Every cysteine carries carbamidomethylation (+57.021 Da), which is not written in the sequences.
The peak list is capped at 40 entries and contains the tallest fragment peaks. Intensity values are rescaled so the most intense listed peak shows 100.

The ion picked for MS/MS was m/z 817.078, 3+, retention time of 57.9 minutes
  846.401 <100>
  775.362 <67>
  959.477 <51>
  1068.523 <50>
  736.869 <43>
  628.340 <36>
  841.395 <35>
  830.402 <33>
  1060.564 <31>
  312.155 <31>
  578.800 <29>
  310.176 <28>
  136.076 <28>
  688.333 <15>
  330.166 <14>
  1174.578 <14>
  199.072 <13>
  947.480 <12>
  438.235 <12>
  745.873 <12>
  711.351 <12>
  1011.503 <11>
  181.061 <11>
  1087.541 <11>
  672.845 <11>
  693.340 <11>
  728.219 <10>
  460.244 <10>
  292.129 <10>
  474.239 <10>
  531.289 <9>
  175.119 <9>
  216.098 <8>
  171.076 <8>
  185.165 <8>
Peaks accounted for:
  136.076 imm(Y)
  199.072 b2-H2O
  216.098 NT internal
  292.129 YQ internal
  310.176 y2
  312.155 b3-H2O
  330.166 b3
  438.235 y3
  474.239 b8++
  578.800 b10-H2O++
  672.845 b12-H2O++
  688.333 y5
  693.340 b6-H2O
  711.351 b6
  736.869 b13-H2O++
  745.873 b13++
  775.362 y6
  830.402 b7-H2O
  846.401 y7
  947.480 b8
  959.477 y8
  1060.564 b9
  1087.541 y9
  1174.578 y10
Likeliest peptide: ESLIMHHVLNTSQLASSYQYK
How sure: 99%
Modified residues: none; Monoisotopic mass: 2448.2107 Da; Explained intensity: 75%; Backbone bonds with an ion: 12 of 20; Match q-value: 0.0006; Residues the ladder does not order: E1-L3, I4-H6, H7-V8, N10-T11, S17-Y18, Y20-K21

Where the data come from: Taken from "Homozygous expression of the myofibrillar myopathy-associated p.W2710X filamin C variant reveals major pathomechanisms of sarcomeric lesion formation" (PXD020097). The biological material was derived from Mus musculus. The sample: material: soleus muscle fiber sarcoplasm, laser-microdissected; extract: tryptic digest. Cleaved with trypsin. Which instrument? Q Exactive.